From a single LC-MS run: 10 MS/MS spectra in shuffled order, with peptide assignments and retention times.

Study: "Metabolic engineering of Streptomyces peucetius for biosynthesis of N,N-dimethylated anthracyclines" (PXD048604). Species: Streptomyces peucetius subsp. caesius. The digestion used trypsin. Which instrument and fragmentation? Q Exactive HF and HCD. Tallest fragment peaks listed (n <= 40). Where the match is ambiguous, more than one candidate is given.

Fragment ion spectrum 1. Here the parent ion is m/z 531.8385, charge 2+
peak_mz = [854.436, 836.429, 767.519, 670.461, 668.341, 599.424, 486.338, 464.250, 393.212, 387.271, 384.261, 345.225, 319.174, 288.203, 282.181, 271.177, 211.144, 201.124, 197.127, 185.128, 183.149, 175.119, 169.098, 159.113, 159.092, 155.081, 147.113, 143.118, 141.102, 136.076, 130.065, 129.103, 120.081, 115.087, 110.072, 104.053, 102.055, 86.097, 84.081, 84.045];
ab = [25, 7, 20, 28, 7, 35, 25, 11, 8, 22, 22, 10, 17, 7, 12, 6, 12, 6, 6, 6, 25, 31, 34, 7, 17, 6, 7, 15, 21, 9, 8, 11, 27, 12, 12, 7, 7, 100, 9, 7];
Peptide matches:
1. [-17.0265]-QLAPALVVLR - high
Ions assigned: imm L/I = 86.097; y5 = 599.424; int AP = 169.098; y1 = 175.119; y6 = 670.461; y4 = 486.338; y3 = 387.271; y7^2 = 384.261; int AP-CO = 141.102; y7 = 767.519; int LAP = 282.181; b5 = 464.250; b4 = 393.212; y2 = 288.203; a1 = 84.045; a2 = 197.127; int LA = 185.128; y2-NH3 = 271.177
RT (min): 65.6

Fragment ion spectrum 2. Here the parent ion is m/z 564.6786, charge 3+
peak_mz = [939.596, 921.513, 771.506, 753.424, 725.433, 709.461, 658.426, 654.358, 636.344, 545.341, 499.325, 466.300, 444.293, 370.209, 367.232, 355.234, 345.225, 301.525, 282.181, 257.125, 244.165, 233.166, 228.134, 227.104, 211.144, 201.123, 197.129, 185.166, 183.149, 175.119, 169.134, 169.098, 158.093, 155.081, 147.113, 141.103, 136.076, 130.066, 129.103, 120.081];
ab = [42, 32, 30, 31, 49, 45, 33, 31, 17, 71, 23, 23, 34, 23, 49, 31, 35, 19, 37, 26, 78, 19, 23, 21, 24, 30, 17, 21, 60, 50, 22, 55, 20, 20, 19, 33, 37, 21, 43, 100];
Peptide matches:
1. LRAPESVPALITVLGR - high
Ions assigned: y5 = 545.341; y1 = 175.119; a7 = 725.433; y9 = 939.596; int PAL = 282.181; y3 = 345.225; y4 = 444.293; y6 = 658.426; b9 = 921.513; b7 = 753.424; b6 = 654.358; y7 = 771.506; y1-NH3 = 158.093; b6-H2O = 636.344
RT (min): 59.8

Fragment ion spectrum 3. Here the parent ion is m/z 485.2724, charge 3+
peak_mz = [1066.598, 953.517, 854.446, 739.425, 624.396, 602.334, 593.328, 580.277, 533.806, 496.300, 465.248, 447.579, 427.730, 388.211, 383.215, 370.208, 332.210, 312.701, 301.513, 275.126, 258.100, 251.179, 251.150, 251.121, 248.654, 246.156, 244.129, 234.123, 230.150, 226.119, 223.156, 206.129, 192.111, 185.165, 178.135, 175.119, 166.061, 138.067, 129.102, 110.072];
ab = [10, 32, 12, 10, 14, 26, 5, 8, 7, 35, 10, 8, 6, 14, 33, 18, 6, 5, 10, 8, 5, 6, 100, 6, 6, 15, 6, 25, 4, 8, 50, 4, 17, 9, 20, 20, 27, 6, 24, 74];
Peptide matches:
1. LHHLVDDKLHAR - high
Ions assigned: b2 = 251.150; imm H = 110.072; a2 = 223.156; y4 = 496.300; y3 = 383.215; y8 = 953.517; y10^2 = 602.334; y1 = 175.119; y3^2 = 192.111; y2 = 246.156; b3 = 388.211; y5 = 624.396; y7 = 854.446; y9 = 1066.598; int HLVD = 465.248; y6 = 739.425; y11^3 = 447.579; int HH = 275.126; y9^2 = 533.806; y7^2 = 427.730; y4^2 = 248.654; int DK = 244.129; y5^2 = 312.701; y10-H2O^2 = 593.328
RT (min): 20.7

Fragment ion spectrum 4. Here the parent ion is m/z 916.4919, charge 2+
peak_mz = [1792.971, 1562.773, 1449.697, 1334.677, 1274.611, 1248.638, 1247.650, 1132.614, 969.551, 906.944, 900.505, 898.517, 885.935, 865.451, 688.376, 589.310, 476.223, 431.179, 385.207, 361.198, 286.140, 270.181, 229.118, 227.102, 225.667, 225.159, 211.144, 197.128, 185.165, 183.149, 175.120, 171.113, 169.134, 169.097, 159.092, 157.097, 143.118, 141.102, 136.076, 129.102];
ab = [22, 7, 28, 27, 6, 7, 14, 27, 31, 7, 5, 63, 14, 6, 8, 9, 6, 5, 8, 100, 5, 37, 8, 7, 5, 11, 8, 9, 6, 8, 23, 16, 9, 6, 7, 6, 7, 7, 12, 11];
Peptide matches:
1. IGVLDSDYAPLVIDWR - fairly high
Ions assigned: y2 = 361.198; y7 = 898.517; b3 = 270.181; y8 = 969.551; y12 = 1449.697; y11 = 1334.677; y9 = 1132.614; y1 = 175.120; b2 = 171.113; y10 = 1247.650; imm Y = 136.076; int GV-CO = 129.102; y4 = 589.310; int GVLD = 385.207; y5 = 688.376; int LD = 229.118; int PL-CO = 183.149; int PL = 211.144; a2 = 143.118; y13 = 1562.773; imm W = 159.092; int AP-CO = 141.102; int AP = 169.097; int GV = 157.097; y3 = 476.223; int LDSD = 431.179
RT (min): 66.0

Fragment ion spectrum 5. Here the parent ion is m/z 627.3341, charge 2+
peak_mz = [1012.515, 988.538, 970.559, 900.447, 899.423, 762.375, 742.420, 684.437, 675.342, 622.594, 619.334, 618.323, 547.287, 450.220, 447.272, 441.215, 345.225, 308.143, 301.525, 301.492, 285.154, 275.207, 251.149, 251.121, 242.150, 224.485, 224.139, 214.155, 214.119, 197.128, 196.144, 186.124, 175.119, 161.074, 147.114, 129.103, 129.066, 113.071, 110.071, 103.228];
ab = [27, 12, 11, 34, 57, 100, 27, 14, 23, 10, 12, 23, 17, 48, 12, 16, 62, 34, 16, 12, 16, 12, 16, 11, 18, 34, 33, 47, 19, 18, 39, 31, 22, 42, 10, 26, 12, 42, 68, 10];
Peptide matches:
1. QIIHSQSDIGR - high
Ions assigned: y7 = 762.375; imm H = 110.071; y3 = 345.225; y8 = 899.423; y8^2 = 450.220; a2 = 214.155; b2-H2O = 224.139; y9 = 1012.515; y6 = 675.342; parent-H2O^2 = 618.323; y1 = 175.119; b2 = 242.150; y5 = 547.287; y8-H2O^2 = 441.215; int IH = 251.149
RT (min): 22.3

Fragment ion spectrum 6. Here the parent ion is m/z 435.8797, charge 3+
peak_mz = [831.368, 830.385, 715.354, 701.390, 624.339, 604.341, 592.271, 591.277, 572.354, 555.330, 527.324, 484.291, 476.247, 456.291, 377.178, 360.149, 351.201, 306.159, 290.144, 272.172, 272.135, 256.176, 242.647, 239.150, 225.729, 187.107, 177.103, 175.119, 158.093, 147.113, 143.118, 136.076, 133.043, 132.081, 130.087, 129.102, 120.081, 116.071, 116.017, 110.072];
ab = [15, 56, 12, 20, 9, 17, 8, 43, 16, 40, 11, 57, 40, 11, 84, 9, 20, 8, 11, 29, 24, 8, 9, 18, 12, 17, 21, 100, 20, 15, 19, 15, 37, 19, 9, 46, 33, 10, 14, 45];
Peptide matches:
1. VRVEAC[+57.0215]DVSDR - high
Ions assigned: y1 = 175.119; y3 = 377.178; b4 = 484.291; b7 = 830.385; y5 = 591.277; b5 = 555.330; y4 = 476.247; imm C(cam) = 133.043; y2-H2O = 272.135; y1-NH3 = 158.093; b2-NH3 = 239.150; int VS = 187.107; b6 = 715.354; a4 = 456.291; y2 = 290.144; b4^2 = 242.647; y3-NH3 = 360.149; b2 = 256.176
RT (min): 22.0

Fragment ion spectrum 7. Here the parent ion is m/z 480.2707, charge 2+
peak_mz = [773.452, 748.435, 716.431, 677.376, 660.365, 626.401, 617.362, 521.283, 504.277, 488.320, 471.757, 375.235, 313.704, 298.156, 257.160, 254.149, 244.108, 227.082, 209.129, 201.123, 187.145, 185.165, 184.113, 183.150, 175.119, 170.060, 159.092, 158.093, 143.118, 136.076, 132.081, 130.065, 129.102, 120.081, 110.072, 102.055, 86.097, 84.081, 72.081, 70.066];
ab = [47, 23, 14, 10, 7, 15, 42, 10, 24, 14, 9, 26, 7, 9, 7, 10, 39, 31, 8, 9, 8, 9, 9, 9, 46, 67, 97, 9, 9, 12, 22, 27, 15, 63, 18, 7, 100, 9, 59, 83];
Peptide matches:
1. WGVLETVR - high
Ions assigned: imm L/I = 86.097; imm W = 159.092; imm V = 72.081; y7 = 773.452; y1 = 175.119; y5 = 617.362; b2 = 244.108; y3 = 375.235; y4 = 504.277; y6 = 716.431; parent-NH3^2 = 471.757; y1-NH3 = 158.093; int TV = 201.123; imm E = 102.055; y2-NH3 = 257.160
RT (min): 45.0

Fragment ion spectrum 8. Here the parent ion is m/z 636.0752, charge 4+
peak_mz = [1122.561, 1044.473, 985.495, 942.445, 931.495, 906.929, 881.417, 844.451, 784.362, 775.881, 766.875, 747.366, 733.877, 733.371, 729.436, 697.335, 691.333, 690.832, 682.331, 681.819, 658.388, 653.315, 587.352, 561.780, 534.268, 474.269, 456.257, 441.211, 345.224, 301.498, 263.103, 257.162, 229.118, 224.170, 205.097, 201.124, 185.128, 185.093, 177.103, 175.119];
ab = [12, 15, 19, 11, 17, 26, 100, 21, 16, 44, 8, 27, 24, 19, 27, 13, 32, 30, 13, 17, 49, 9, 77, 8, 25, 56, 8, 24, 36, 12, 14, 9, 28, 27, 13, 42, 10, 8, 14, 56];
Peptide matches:
1. IRELGEASEHGGSGLGFDAALEAVR - high
Ions assigned: y5 = 587.352; y4 = 474.269; y1 = 175.119; y6 = 658.388; b16^2 = 775.881; y3 = 345.224; b14^2 isotope = 691.333; b14^2 = 690.832; b15^2 = 747.366; b18^2 = 906.929; y8 = 844.451; b9 = 985.495; b14-H2O^2 = 681.819; int GF-CO = 177.103; int FD = 263.103; int GF = 205.097; b10 = 1122.561; b19^2 = 942.445; int AL = 185.128; y2-NH3 = 257.162; b13-H2O^2 = 653.315; b16-H2O^2 = 766.875; b10^2 = 561.780; y4-H2O = 456.257
RT (min): 48.4

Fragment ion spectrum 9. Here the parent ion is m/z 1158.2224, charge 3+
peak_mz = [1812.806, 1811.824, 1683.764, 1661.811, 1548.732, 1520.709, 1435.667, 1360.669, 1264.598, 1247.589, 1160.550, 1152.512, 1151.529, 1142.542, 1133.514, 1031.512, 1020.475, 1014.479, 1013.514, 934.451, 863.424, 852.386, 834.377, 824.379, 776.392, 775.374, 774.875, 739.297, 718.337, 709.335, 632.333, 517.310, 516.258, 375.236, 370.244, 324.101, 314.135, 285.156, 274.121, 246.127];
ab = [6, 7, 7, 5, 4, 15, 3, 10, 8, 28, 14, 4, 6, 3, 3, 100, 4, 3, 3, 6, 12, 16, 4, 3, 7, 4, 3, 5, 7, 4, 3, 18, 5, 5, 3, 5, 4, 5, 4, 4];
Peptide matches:
1. EQQSEHLPAMLGGGLLGAYC[+57.0215]LSEPASGSDAASLR - high
Ions assigned: y11 = 1031.512; y13 = 1247.589; y5 = 517.310; b7 = 852.386; y15 = 1520.709; y12 = 1160.550; y9 = 863.424; y14 = 1360.669; b11 = 1264.598; y8 = 776.392; y16 = 1683.764; y18 = 1811.824; b14^2 = 718.337; b10 = 1151.529; y10 = 934.451; b6 = 739.297; y11^2 = 516.258; int YC[+57.0215] = 324.101; y3 = 375.236; int LGGG = 285.156; b15 = 1548.732; int C[+57.0215]L-CO = 246.127; int C[+57.0215]L = 274.121; b7-H2O = 834.377; int SEP = 314.135; b15^2 isotope = 775.374; b14-H2O^2 = 709.335; b9 = 1020.475; b14 = 1435.667; b15^2 = 774.875; y11-NH3 = 1014.479; y6 = 632.333; b10-H2O = 1133.514; y11-H2O = 1013.514; y12-H2O = 1142.542
RT (min): 63.2

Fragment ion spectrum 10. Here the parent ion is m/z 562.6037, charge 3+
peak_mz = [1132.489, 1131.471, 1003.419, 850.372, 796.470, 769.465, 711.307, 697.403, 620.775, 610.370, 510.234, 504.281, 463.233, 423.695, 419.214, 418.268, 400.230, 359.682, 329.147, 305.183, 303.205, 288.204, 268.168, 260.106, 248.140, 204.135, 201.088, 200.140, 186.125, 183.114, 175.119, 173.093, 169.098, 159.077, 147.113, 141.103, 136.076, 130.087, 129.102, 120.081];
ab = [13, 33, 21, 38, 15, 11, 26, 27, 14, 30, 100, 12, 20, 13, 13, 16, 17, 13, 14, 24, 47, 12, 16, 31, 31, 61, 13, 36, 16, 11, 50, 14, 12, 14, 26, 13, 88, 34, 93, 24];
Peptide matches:
1. YFRDEYEQHITGK - high
Ions assigned: y1-H2O = 129.102; imm Y = 136.076; y2 = 204.135; y1-NH3 = 130.087; b8 = 1131.471; y1 = 147.113; b5 = 711.307; y3 = 305.183; imm F = 120.081; b7 = 1003.419; y2-H2O = 186.125; y4 = 418.268
RT (min): 27.7